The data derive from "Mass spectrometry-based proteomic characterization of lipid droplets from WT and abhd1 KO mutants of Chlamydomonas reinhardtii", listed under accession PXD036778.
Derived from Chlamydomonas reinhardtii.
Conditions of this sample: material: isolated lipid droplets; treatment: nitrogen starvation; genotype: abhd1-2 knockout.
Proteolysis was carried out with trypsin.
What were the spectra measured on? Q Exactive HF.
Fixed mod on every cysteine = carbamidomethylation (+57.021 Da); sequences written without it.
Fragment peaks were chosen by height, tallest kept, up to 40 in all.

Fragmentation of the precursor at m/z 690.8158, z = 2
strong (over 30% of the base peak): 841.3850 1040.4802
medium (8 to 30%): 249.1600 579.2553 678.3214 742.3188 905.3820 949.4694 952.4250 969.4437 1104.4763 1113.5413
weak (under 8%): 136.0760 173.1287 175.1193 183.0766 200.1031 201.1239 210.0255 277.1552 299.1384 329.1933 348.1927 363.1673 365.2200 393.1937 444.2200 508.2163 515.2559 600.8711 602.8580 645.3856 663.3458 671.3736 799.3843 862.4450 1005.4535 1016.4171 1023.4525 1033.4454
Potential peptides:
1. YIAQYYADM[Oxidation]AR (99%)
Mods: oxidation on M9
Elemental formula: C62H89N15O19S
Theoretical neutral mass: 1379.6180 Da
Precursor mass error: -0.7 ppm
Matched intensity: 81%
Protein match: Uncharacterized protein (CHLRE_03g157700v5, A8J7H8)
Protein's organism: Chlamydomonas reinhardtii
Neutral mass: 1379.617 Da
Peak labels: 136.08 is immonium Y | 175.12 is y1 | 249.16 is a2 | 277.16 is b2 | 329.19 is y3-CH4SO | 348.19 is b3 | 363.17 is internal-AQY | 393.19 is y3 | 444.22 is y4-CH4SO | 508.22 is y4 | 515.26 is y5-CH4SO | 579.26 is y5 | 678.32 is y6-CH4SO | 742.32 is y6 | 841.39 is y7-CH4SO | 905.38 is y7 | 969.44 is y8-CH4SO | 1016.42 is y8-NH3 | 1033.45 is y8 | 1040.48 is y9-CH4SO | 1104.48 is y9